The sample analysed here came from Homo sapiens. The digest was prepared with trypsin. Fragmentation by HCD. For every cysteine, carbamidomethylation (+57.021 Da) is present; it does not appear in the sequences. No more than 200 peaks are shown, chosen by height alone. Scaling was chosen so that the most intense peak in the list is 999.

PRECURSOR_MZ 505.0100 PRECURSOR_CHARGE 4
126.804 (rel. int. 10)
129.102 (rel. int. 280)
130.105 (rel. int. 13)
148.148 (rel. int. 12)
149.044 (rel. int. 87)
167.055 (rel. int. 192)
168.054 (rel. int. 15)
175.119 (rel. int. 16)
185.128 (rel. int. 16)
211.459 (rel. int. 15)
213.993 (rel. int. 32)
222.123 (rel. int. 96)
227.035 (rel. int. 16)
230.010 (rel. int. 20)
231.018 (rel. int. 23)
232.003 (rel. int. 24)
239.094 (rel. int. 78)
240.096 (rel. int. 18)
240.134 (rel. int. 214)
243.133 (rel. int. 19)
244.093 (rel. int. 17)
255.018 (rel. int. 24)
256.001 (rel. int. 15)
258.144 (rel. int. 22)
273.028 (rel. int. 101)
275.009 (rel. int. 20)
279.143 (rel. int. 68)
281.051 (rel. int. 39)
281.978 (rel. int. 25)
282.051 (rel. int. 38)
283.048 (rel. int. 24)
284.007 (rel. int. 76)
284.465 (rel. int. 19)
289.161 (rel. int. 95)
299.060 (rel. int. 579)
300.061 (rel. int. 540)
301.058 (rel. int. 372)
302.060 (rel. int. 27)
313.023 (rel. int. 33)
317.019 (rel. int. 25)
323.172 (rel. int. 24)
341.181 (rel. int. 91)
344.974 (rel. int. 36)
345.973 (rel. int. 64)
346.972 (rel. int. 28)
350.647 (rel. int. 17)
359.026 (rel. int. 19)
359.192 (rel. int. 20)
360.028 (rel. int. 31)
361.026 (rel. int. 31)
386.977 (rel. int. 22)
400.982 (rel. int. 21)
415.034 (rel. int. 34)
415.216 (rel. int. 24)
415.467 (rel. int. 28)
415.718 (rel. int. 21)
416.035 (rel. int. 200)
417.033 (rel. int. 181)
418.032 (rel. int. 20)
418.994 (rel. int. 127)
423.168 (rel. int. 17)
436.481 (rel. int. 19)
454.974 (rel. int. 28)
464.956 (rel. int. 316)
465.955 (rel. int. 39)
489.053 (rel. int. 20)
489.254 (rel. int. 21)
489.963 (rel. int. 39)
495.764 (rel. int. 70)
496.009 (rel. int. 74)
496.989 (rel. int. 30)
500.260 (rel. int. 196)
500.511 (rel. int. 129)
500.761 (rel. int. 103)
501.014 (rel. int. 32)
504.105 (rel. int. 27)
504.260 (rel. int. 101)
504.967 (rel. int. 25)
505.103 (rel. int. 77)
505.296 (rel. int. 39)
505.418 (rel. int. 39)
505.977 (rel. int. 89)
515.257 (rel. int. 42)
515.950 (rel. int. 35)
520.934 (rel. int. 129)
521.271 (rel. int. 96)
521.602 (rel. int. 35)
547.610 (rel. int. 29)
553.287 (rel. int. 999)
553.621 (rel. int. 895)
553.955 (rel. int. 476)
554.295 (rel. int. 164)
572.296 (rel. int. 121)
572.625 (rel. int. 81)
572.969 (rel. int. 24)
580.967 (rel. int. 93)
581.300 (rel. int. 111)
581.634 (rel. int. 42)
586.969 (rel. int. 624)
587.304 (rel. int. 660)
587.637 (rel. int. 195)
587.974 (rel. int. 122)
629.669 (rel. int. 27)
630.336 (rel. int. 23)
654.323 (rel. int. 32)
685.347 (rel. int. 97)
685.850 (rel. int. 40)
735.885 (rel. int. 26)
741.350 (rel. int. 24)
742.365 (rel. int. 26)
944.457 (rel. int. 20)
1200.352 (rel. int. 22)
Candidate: EKTPPRPQGQRPEPENR as its M+1 isotope
Assignment confidence: doubtful, 35%
Other contenders: EKTPPRPQGQ(deam)RPEPENR - doubtful, 30%; EKTPPRPQ(deam)GQRPEPENR - doubtful, 25%
Taxon: Homo sapiens | Precursor neutral mass: 2016.011 Da (M+1 peak)
Fragment annotation under the best match: y1 = 175.119; y2 = 289.161; y4 = 515.257; y6 = 741.350; y11++ = 654.323; y13+++ = 520.934; y14+++ = 553.287; y14++++ = 415.216; y15+++ = 586.969; y16+++ = 629.669; b2 = 258.144; b3 = 359.192; b2-H2O = 240.134; b3-H2O = 341.181; p-H2O++++ = 500.260; p-NH3++++ = 500.511; y14++++ isotope = 415.467; y14++++ 2nd isotope = 415.718; p-NH3++++ isotope = 500.761; p-NH3++++ 2nd isotope = 501.014; y13+++ isotope = 521.271; y13+++ 2nd isotope = 521.602; y14+++ isotope = 553.621; y14+++ 2nd isotope = 553.955; y15+++ isotope = 587.304; y15+++ 2nd isotope = 587.637; y15+++ 3rd isotope = 587.974